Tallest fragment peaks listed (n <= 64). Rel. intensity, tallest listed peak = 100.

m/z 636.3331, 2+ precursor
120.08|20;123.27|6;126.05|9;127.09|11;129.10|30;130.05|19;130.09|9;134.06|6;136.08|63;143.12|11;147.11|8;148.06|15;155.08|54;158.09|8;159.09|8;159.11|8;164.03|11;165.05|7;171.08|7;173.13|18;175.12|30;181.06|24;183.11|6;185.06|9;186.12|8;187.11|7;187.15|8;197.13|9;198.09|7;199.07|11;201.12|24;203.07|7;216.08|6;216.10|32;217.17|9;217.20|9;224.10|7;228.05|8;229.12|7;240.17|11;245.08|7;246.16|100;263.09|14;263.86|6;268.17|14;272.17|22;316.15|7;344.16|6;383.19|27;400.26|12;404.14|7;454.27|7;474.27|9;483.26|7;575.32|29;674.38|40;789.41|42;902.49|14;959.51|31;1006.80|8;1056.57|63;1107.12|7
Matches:
* SQPGIDVTLDAR: 99%
PTMs: none
Chemical formula: C53H90N16O20
Monoisotopic mass: 1270.6517 Da
Explained intensity: 57%
Bonds covered: 9 of 11
Residues the ladder does not order: S1-Q2, L9-D10
What each peak is: int PG-CO (127.09); int PG (155.08); y1-NH3 (158.09); int VT-CO (173.13); y1 (175.12); int VT-H2O (183.11); b2-H2O (198.09); b2-NH3 (199.07); int VT (201.12); b2 (216.10); int ID (229.12); y2 (246.16); int PGI (268.17); int DVT (316.15); y3-NH3 (344.16); int PGID (383.19); y4 (474.27); b5 (483.26); y5 (575.32); y6 (674.38); y7 (789.41); y8 (902.49); y9 (959.51); y10 (1056.57)

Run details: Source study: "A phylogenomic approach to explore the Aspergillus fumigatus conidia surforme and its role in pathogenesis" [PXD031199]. Recorded for this sample: material: conidial surface peptides (trypsin shaving); medium: potato dextrose agar. Protease: trypsin. Note that the instrument was Q Exactive HF.